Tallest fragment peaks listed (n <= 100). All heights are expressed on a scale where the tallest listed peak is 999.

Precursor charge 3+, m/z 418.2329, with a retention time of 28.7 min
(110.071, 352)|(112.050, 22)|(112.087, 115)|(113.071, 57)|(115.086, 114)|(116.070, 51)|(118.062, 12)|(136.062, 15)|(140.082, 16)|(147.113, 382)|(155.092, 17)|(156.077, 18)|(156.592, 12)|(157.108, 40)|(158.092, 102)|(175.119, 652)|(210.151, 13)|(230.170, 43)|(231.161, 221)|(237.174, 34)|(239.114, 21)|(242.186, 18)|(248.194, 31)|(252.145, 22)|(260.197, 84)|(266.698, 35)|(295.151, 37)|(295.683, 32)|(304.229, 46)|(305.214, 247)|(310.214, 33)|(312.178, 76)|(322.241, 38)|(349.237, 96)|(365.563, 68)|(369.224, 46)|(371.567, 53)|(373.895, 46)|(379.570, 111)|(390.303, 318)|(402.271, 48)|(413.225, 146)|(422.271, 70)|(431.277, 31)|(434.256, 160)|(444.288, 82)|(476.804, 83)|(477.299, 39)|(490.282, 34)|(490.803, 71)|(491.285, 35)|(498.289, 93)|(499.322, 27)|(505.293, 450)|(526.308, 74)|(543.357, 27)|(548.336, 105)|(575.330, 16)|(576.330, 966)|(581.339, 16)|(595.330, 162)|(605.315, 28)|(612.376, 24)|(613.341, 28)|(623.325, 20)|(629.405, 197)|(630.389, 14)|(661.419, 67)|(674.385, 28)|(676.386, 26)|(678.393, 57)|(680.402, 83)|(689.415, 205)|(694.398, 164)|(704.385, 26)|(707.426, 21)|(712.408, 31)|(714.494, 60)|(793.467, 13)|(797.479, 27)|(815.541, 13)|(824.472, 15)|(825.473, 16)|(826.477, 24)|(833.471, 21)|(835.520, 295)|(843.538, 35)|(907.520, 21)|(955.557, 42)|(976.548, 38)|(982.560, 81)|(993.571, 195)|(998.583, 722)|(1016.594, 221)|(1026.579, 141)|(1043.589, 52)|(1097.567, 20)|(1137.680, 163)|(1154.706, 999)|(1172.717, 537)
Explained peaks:
110.07,imm(H)
112.09,imm(R-NH3)
156.59,y2++
157.11,y1-H2O
158.09,y1-NH3
175.12,y1
231.16,b1++
295.15,y2-NH3
305.21,intact tag
312.18,y2
413.23,y3
422.27,b5-H3PO4++
490.80,b6-H3PO4++
526.31,y4
543.36,b2-NH3
595.33,y5-H3PO4
629.41,b3-H3PO4
694.40,y6-H3PO4
843.54,b5-H3PO4
Proposed sequence: (+304.21)-RVS(+79.97)LTHR
Confidence: 99%
PTMs: a TMTpro tag on the N-terminus and phosphorylation on S3
Chemical formula: C44[13C]7H91N16[15N]2O16P
Theoretical neutral mass: 1251.6774 Da
Error: -0.4 ppm
Explained intensity: 25%
Bond coverage: 5 of 6
Organism: Rattus norvegicus
Neutral mass: 1251.677 Da

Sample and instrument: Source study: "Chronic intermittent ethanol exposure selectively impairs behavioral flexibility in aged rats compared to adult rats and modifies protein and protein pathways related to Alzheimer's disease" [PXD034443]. Organism: Rattus norvegicus. Sample details: material: hippocampus; time: young adult (8 weeks old at start); extract: phosphopeptide enrichment; tmt mix: ethanol gavage and water gavage rats; fraction: 10. The digesting enzyme was trypsin. Tandem mass spectra were obtained on Q Exactive HF.